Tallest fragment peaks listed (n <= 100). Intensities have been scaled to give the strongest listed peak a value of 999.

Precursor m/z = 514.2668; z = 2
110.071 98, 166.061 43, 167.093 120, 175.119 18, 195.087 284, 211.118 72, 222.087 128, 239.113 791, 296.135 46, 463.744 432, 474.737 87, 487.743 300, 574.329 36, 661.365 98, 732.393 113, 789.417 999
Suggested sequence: THGASGLTQR (prob. 99%)
PTMs: none
Molecular formula: C41H70N16O15
Mass error: -1.6 ppm
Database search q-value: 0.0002
Protein match: Oligoribonuclease (orn, Q88DC5)
Protein's organism: Pseudomonas putida
Fragment annotation:
m/z 789.417: y8
m/z 239.113: b2
m/z 463.744: y9^2
m/z 195.087: int(HG)
m/z 167.093: int(HG-28)
m/z 732.393: y7
m/z 110.071: Imm-H
m/z 661.365: y6
m/z 211.118: a2
m/z 296.135: b3
m/z 574.329: y5
m/z 175.119: y1

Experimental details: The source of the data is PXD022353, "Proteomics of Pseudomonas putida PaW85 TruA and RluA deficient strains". The material is from Pseudomonas putida KT2440. Sample details: strain: PaW85 (KT2440 isogenic); material: whole cells; genotype: rluA deletion; medium: M9 glucose + casamino acids; time: mid-log phase. Protease: trypsin. Acquisition instrument: LTQ Orbitrap XL.